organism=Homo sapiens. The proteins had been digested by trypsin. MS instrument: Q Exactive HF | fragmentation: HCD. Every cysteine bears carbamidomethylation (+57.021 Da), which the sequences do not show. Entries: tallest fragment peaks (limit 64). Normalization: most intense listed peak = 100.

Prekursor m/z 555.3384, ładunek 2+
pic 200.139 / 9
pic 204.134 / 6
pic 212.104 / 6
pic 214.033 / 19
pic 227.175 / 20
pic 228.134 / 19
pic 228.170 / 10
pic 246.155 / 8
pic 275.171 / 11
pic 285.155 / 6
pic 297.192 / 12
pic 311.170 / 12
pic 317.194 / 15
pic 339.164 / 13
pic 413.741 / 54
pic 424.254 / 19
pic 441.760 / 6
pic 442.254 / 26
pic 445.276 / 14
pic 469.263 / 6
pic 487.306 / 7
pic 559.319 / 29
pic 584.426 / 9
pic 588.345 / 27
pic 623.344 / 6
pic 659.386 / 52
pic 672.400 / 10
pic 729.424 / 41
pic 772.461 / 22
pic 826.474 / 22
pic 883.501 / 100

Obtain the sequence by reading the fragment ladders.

The precursor at m/z 555.3384 with charge 2+ has a neutral mass of 1108.662 Da.

The y ladder begins at 19.018 (water plus a proton) and is read from the C-terminus:
y2 204.134: +185.116 = possibly G + K (order not shown)
y3 275.171: +71.037 = A
y ion 445.276: +170.105 = possibly A + V, or G + L/I (order not shown)
y ion 559.319: +114.043 = N
y ion 672.400: +113.081 = L/I
y ion 729.424: +57.024 = G
y ion 826.474: +97.050 = P
y ion 883.501: +57.027 = G
From the last y ion to the intact peptide (MH+): 226.17 = a gap consistent with L/I + L/I

That gives <gap 226.17>GPGLN<gap 170.105>A<gap 185.116>; these steps do not settle the rest. L = Leu or Ile.

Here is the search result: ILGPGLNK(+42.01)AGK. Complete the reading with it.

226.17 Da is IL, whose residues add up to 226.168.
170.105 Da is K(+42.01), whose residues add up to 170.106.
185.116 Da is GK, whose residues add up to 185.116.
Its calculated mass is 1108.660 Da, and the precursor gives 1108.662.

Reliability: almost certain, 99%
Peak labels: 200.139 internal LN-CO | 204.134 y2+ | 212.104 internal GPG | 227.175 b2+ | 228.134 internal LN | 275.171 y3+ | 285.155 internal NK(+42.01) | 413.741 y8++ | 442.254 y9++ | 445.276 y4+ | 559.319 y5+ | 672.400 y6+ | 729.424 y7+ | 826.474 y8+ | 883.501 y9+